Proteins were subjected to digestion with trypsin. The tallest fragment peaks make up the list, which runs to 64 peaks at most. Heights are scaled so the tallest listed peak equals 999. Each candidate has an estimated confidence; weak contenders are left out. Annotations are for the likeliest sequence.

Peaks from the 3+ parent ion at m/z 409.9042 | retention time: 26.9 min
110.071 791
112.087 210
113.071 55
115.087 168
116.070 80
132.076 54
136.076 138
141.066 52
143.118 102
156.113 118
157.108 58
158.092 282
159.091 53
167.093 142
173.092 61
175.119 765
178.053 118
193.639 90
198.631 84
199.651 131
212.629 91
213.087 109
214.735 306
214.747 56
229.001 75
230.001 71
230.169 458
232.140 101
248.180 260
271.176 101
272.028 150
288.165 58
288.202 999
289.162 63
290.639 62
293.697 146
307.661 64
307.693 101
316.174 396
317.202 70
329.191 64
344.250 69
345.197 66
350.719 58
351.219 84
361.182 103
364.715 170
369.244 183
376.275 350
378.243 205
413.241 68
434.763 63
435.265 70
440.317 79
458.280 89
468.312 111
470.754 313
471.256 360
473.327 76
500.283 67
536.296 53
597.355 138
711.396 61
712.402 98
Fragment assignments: {"112.087": "R-NH3 immonium", "157.108": "y1-H2O", "158.092": "y1-NH3", "175.119": "y1", "193.639": "b1^2+", "230.169": "tag ion", "271.176": "y2-NH3", "288.202": "y2", "307.693": "b3^2+", "364.715": "b4^2+", "413.241": "b5^2+", "468.312": "b2-NH3", "470.754": "b6^2+", "471.256": "b6^2+ isotope", "500.283": "y4", "597.355": "b3-NH3", "711.396": "b4-NH3"}
First choice: (tmt)-RVENPDLR - 99%
Modifications: a TMT 6/10/11-plex tag on the N-terminus
Elemental formula: C49[13C]4H91N16[15N]O16
Calculated mass: 1226.6934 Da
Share of listed intensity explained: 42%
Backbone bonds with an ion: 6 of 7
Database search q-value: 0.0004
Neutral mass: 1226.691 Da
Order not fixed by the main ion series: V2-E3